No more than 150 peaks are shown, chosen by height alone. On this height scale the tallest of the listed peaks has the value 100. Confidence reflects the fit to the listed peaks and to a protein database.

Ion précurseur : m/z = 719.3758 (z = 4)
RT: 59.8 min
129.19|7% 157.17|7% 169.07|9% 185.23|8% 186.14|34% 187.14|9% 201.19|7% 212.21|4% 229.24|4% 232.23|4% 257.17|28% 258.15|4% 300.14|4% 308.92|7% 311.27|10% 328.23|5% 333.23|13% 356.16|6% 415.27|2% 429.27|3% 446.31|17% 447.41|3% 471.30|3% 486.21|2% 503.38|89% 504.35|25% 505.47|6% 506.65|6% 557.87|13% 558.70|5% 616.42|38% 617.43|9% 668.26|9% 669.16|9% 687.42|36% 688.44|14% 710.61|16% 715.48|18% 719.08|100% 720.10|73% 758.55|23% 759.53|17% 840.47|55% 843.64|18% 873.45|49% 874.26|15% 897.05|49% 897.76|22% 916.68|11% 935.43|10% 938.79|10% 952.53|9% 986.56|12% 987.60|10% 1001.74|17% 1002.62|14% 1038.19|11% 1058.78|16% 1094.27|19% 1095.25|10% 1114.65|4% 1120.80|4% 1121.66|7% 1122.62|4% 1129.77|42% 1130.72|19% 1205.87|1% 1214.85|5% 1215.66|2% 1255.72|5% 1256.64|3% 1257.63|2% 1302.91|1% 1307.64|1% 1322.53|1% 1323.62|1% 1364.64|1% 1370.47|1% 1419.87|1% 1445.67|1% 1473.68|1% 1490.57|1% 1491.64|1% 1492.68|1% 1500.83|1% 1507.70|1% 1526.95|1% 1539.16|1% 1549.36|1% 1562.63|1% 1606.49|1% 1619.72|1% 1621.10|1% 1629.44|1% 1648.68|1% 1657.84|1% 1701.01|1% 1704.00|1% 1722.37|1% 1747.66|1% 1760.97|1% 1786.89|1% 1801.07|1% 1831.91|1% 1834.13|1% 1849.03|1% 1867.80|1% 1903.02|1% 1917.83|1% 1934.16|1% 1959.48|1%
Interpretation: ANAVDQSHLHDSSQKGVIDLAALGITGR selected as M+1 (70%) / ANAVDQSHLHDSSQ[Deamidated]KGVIDLAALGITGR (10%)
Organism: Mus musculus; Neutral mass: 2873.474 Da (M+1 peak)
Ions assigned (first sequence):
129.19 b3²⁺
157.17 y1-H2O
169.07 b2-NH3
186.14 b2
229.24 a3
232.23 y2
257.17 b3
308.92 y6²⁺
328.23 a4
333.23 y3
356.16 b4
429.27 y4-NH3
446.31 y4
447.41 y4+i
471.30 b5
486.21 y5-NH3
503.38 y5
504.35 y5+i
616.42 y6
617.43 y6+i
668.26 b7-H2O
687.42 y7
688.44 y7+i
758.55 y8
840.47 y24³⁺
843.64 y17²⁺
873.45 y25³⁺
897.05 y26³⁺
986.56 y10
1058.78 b20²⁺
1094.27 b21²⁺
1120.80 b22-H2O²⁺
1129.77 b22²⁺
1214.85 b24²⁺
1255.72 y13
1256.64 y13+i

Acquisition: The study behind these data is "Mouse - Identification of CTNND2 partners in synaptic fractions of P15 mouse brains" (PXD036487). The sample comes from Mus musculus. Experimental condition: strain: Swiss; material: brain synaptic membrane fraction; time: postnatal day 15. The digestion used trypsin. Fragmentation was carried out by HCD, with Orbitrap Fusion as the instrument. MS2 resolution: low (0.5 m/z tolerance).